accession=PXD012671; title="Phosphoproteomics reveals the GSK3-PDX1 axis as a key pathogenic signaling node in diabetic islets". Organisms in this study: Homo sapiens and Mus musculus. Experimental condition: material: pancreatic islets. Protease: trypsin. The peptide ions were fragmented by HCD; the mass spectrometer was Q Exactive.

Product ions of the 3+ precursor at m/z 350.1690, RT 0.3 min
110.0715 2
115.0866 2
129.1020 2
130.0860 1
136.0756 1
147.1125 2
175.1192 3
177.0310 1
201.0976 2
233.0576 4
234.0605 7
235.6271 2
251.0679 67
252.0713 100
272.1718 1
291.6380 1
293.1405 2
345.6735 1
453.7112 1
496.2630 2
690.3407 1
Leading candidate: AASEGHSHPR 0.90
Mods: none; Molecular formula: C42H65N17O15; Calculated mass: 1047.4846 Da; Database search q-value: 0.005; Order not shown by the fragments: S3-E4, G5-H6, S7-H8
Fragment assignments: 110.07 [imm. H], 115.09 [a2], 175.12 [y1], 272.17 [y2], 345.67 [y6²⁺], 453.71 [y8²⁺], 496.26 [y4], 690.34 [y6]